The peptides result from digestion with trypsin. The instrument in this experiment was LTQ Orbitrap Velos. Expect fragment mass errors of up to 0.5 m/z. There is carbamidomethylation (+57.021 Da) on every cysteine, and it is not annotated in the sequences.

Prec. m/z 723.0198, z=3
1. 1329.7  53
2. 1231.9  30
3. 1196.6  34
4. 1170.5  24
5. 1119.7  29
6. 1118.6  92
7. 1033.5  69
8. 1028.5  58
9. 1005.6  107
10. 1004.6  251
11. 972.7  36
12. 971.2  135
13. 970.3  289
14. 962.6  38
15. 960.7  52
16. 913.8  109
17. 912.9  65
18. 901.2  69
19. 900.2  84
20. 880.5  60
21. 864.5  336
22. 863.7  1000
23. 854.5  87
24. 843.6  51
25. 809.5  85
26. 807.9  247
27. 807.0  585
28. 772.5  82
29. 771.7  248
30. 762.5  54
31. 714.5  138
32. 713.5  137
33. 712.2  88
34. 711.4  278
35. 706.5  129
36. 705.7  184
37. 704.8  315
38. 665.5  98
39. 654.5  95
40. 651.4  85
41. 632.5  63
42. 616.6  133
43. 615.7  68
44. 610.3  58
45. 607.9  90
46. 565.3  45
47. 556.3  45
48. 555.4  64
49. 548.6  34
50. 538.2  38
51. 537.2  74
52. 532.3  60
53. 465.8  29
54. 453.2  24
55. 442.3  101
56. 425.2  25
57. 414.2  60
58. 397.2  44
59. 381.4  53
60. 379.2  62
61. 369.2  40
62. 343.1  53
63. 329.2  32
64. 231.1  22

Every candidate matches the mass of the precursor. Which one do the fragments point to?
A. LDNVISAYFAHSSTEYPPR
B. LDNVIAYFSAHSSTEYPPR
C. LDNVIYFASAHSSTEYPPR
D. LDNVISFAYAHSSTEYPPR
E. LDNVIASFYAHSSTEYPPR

E, i.e. LDNVIASFYAHSSTEYPPR.

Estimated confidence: 0.99
Fragment annotation:
b3 343.1
y3 369.2
b4 442.3
y4 532.3
b5 555.4
b11(2+) 616.6
y11(2+) 654.5
b7 713.5
y13(2+) 771.7
y14(2+) 807.0
b15-18(2+) 809.5
y15-18(2+) 854.5
y15(2+) 863.7
b16(2+) 900.2
y16(2+) 912.9
y17(2+) 970.3